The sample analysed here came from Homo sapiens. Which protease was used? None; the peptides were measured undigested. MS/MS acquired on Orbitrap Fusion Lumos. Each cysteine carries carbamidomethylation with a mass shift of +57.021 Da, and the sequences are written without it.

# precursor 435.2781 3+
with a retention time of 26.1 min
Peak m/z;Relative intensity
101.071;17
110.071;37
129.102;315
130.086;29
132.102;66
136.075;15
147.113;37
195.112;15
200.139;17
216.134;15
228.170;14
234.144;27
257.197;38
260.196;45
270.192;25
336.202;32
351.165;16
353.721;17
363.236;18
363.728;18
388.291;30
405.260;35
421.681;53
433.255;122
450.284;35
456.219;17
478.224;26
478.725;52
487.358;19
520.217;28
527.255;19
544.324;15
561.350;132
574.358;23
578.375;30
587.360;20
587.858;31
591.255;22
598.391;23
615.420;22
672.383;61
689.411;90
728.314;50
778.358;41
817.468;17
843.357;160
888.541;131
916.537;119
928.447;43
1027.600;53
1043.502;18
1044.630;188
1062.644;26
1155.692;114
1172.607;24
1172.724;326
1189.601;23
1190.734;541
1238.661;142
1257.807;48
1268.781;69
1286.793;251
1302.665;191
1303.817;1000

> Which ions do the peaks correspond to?
132.102 y(1) +L
260.196 y(2) +K
388.291 y(3) +K
487.358 y(4) +V
615.420 y(5) +Q
574.358 y(9)^2
270.192 b(2) +RL
433.255 b(3) +Y
561.350 b(4) +K
689.411 b(5) +Q
817.468 b(6) +Q
916.537 b(7) +V
1044.630 b(8) +K
1172.724 b(9) +K
598.391 y(5)-NH3
363.728 y(6)-NH3^2
544.324 b(4)-NH3
672.383 b(5)-NH3
336.202 b(5)-H2O^2
1027.600 b(8)-NH3
1155.692 b(9)-NH3
405.260 a(3)
888.541 a(7)
1303.817 parent
101.071 Q immonium
136.075 Y immonium

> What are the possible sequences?
RLYKQQVKKL
Confidence in the match: 99%
Other possibilities: none found